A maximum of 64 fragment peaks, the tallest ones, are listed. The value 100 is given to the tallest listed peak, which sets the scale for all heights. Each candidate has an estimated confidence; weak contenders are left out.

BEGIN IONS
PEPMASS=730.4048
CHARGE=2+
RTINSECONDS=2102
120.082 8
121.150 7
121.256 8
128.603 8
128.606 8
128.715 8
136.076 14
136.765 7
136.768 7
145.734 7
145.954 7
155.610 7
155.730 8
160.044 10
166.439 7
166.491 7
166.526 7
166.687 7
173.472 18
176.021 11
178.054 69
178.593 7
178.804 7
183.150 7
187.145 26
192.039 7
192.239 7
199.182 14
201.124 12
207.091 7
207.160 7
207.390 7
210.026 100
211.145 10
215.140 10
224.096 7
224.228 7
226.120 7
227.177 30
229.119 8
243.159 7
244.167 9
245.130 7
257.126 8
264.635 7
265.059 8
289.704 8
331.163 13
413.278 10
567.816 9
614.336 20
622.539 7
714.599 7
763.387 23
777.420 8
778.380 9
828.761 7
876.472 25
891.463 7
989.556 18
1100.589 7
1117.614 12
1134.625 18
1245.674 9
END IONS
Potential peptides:
1. TIQQIISELTGEK - very likely, 90%
Modified residues: none
Elemental formula: C63H110N16O23
Monoisotopic mass: 1458.7930 Da
Precursor mass error: +1.4 ppm
Source protein: Putative hydroxylamine oxidoreductase hao (hao, Q1Q7J1)
Location: 120-132
Species: Kuenenia stuttgartiensis
Neutral mass: 1458.795 Da
Residues the ladder does not order: T1-I2, S7-K13
Interpreted peaks:
763.387  y_7
876.472  y_8
989.556  y_9
1117.614  y_10
1245.674  y_11
215.140  b_2
1100.589  y_10-17
614.336  y_11-18^2
187.145  a_2

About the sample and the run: Species of origin: Candidatus Kuenenia stuttgartensis. Protease used: trypsin. Setup: Orbitrap Fusion, HCD.